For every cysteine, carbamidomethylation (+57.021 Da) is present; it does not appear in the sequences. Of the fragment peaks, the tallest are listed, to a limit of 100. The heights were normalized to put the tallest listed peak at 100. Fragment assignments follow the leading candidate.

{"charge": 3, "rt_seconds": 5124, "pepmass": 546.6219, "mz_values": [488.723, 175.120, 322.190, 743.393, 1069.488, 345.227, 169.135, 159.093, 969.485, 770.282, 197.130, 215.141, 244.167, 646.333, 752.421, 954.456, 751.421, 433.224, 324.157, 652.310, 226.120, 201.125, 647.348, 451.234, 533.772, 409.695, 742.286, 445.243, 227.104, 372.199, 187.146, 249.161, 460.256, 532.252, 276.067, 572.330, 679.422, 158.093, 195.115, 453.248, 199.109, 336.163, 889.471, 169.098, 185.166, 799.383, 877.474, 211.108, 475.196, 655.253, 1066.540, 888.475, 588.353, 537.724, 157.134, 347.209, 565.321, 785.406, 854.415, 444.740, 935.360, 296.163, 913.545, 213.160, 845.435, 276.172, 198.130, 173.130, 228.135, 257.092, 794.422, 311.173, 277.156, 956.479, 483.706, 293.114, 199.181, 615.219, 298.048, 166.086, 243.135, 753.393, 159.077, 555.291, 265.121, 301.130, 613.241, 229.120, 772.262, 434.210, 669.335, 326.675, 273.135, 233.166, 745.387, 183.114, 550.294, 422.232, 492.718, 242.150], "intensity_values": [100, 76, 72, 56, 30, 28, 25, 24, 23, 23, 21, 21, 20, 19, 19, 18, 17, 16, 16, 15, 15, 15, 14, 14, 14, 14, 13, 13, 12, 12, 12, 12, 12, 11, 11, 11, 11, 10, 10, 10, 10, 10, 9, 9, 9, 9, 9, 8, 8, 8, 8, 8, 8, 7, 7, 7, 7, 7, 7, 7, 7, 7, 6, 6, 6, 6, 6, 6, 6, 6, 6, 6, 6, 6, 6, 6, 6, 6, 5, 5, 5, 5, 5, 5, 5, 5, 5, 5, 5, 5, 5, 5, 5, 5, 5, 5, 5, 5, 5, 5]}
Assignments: y1 +R at 175.120; y3 +GI at 345.227; y4 +D at 460.256; y5 +W at 646.333; y6 +P at 743.393; y6++ at 372.199; y8 +PE at 969.485; y9 +P at 1066.540; y9++ at 533.772; b2 +FK at 276.172; b3 +A at 347.209; b5 +PQ at 572.330; y1-NH3 at 158.093; y7-H2O at 854.415; b5-NH3 at 555.291; b6-NH3++ at 326.675; b8-H2O at 877.474; int PPE at 324.157; imm. W at 159.093
Suggested sequence: FKAPQPPEPWDGIR
ID confidence: almost certain
Modifications: none
Formula: C77H112N20O20
Precursor error: +4.7 ppm
Backbone bonds with an ion: 9 of 13
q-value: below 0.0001
Observed mass: 1636.844 Da

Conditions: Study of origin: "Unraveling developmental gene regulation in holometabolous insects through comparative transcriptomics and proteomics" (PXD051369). The sample analysed here came from Bombyx mori. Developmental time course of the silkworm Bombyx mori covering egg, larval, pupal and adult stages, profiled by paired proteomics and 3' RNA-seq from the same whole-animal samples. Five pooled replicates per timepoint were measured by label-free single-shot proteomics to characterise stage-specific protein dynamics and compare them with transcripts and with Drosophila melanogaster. Sample details: material: whole animal; time: egg, freshly laid (white); stage: egg. The protease here was trypsin. Precursors were fragmented using HCD; instrument: Orbitrap Exploris 480.